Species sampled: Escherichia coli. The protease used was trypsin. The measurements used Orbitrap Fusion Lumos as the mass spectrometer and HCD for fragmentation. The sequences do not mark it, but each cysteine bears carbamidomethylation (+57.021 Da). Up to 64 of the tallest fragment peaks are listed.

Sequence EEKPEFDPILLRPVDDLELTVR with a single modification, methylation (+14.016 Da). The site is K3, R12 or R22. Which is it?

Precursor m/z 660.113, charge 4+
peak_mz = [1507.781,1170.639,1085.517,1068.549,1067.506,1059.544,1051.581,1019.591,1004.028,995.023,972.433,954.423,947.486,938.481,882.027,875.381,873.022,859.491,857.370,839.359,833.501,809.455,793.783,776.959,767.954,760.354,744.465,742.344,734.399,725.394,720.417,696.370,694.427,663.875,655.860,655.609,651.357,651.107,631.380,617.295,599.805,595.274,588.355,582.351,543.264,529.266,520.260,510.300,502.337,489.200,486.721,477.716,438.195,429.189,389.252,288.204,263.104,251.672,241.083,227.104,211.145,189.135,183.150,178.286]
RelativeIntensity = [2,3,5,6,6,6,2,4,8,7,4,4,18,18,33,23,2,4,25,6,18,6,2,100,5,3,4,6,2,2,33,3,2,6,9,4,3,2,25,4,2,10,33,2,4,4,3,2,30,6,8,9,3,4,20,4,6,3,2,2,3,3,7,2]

On the basis of y3 at 389.252, y4 at 502.337 and y5 at 631.380, the site that fits is R22, not R12. On the basis of y15(3+) at 588.355, y12(2+) at 720.417 and y13(2+) at 776.959, the site that fits is R22, not K3. Position of the modification: R22. Written out: EEKPEFDPILLRPVDDLELTVR(me).

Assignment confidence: fairly high
Fragment annotation: y13(2+) at 776.959, y15(3+) at 588.355, y12(2+) at 720.417, y15(2+) at 882.027, y4 at 502.337, y5 at 631.380, b7-H2O at 857.370, b7 at 875.381, y3 at 389.252, y14(2+) at 833.501, b16-H2O(2+) at 938.481, b16(2+) at 947.486, b5-H2O at 595.274, b8-H2O(2+) at 477.716, parent-NH3(4+) at 655.860, b8(2+) at 486.721, b17(2+) at 1004.028, b17-H2O(2+) at 995.023, int PI-CO at 183.150, b6-H2O at 742.344, int FD at 263.104, int PEFD at 489.200, b18(2+) at 1068.549, y11(2+) at 663.875, b9-H2O at 1067.506, b18-H2O(2+) at 1059.544, y13-H2O(2+) at 767.954, b9 at 1085.517, parent-H2O(4+) at 655.609, b8-H2O at 954.423, y2 at 288.204, b9(2+) at 543.264, b8 at 972.433, b7-H2O(2+) at 429.189, y6 at 744.465, y7 at 859.491, y10 at 1170.639, y4(2+) at 251.672, int PI at 211.145, b7(2+) at 438.195, b6 at 760.354, y1 at 189.135, y20(3+) at 793.783, b10(2+) at 599.805, b2-H2O at 241.083, b12-H2O(2+) at 725.394, b12(2+) at 734.399, int PE at 227.104, y15-H2O(2+) at 873.022